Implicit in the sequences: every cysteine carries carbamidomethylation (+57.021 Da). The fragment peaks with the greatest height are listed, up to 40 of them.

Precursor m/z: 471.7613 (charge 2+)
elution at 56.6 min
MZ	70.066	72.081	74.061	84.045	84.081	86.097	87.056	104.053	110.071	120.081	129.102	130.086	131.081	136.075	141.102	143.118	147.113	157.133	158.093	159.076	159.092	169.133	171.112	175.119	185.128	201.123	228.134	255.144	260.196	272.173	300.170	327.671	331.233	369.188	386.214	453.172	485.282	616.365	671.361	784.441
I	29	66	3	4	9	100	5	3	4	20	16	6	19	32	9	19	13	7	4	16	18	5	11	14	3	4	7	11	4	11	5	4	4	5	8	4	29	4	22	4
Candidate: SALWVNPR
Probability correct: 0.99
Next best: none
Modifications: none
Chemical formula: C43H67N13O11
Monoisotopic mass: 941.5083 Da
Error: -0.3 ppm
Matched intensity: 64%
Fragment ions: 175.12 is y1; 272.17 is y2; 386.21 is y3; 485.28 is y4; 784.44 is y6; 159.08 is b2; 158.09 is y1-NH3; 255.14 is y2-NH3; 369.19 is y3-NH3; 327.67 is y5-NH3++; 131.08 is a2; 157.13 is internal AL-CO; 185.13 is internal AL; 300.17 is internal LW; 70.07 is Imm-P; 72.08 is Imm-V; 86.10 is Imm-L/I; 87.06 is Imm-N; 159.09 is Imm-W

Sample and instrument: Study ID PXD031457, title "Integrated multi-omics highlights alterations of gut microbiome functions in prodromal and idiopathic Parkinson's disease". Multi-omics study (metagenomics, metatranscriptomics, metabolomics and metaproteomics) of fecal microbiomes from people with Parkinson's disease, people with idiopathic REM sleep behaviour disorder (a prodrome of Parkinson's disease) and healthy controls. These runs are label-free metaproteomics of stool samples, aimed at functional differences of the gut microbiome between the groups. The sample: organism: human gut metagenome; material: feces. The protein sample was treated with trypsin for digestion. Instrument: Q Exactive HF.